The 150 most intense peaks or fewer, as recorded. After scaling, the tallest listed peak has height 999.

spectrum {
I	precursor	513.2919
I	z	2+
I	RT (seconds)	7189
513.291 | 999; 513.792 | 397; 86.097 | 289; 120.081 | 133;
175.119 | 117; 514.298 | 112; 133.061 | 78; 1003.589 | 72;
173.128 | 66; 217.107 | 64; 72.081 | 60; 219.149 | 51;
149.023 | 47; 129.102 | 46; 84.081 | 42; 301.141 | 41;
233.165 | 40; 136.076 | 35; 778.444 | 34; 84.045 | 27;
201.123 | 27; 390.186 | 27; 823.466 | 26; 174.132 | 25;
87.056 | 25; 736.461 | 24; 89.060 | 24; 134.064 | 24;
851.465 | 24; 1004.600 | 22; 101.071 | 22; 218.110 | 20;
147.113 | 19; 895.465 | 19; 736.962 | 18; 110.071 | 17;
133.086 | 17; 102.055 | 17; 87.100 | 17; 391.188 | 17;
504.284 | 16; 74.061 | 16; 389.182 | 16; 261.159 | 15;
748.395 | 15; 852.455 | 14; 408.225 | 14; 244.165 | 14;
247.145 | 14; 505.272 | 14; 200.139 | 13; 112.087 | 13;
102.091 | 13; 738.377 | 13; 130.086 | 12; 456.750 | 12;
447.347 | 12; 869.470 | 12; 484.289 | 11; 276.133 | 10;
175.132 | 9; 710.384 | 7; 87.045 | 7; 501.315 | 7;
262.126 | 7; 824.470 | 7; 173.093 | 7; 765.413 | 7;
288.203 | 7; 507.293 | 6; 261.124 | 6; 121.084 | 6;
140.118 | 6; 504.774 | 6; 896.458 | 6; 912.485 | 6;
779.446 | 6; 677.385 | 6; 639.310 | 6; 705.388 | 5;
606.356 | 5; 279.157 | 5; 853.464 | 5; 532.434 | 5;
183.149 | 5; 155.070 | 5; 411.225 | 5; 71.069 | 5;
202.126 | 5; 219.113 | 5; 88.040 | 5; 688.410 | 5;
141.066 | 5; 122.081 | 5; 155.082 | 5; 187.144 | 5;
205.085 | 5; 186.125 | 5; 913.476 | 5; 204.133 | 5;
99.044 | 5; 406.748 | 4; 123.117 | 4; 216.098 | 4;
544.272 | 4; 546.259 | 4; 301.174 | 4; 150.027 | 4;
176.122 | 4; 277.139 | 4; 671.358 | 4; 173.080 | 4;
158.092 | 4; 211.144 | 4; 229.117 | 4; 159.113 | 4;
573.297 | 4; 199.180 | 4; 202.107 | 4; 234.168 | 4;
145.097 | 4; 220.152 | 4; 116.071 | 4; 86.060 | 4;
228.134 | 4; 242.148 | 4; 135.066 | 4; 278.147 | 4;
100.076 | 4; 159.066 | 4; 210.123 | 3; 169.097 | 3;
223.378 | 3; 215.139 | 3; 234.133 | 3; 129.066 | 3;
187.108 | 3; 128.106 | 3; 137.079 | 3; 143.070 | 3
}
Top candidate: IFLENVIR with a sodium ion in place of a proton (+21.982 Da); the site is not settled (0.90)
Neutral mass: 1024.569 Da
Fragment ions:
- 513.291: prec++
- 513.792: prec++ 13C
- 86.097: imm L/I
- 120.081: imm F
- 175.119: y1
- 514.298: prec++ 13C2
- 72.081: imm V
- 233.165: a2
- 823.466: a7
- 87.056: imm N
- 851.465: b7
- 895.465: y7-NH3
- 87.100: imm L/I 13C
- 504.284: prec-H2O++
- 261.159: b2
- 748.395: y6-NH3
- 112.087: imm R-NH3
- 738.377: b6
- 456.750: y7++
- 484.289: y4-NH3
- 710.384: a6
- 501.315: y4
- 824.470: a7 13C
- 288.203: y2
- 121.084: imm F 13C
- 504.774: prec-NH3++
- 912.485: y7
- 639.310: b5
- 176.122: y1 13C
- 158.092: y1-NH3
- 234.168: a2 13C

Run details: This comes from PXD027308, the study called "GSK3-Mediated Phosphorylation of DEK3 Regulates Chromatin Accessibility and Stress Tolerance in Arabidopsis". Sample from Arabidopsis thaliana. Sample details: material: seedling nuclei; time: 10 days old; genotype: DEK3 T313D-GFP (phospho-mimic); treatment: GFP immunoprecipitation; extract: anti-GFP pull-down of cross-linked nuclear extract. Protease for the digest: trypsin. Run on Q Exactive, fragmented with HCD.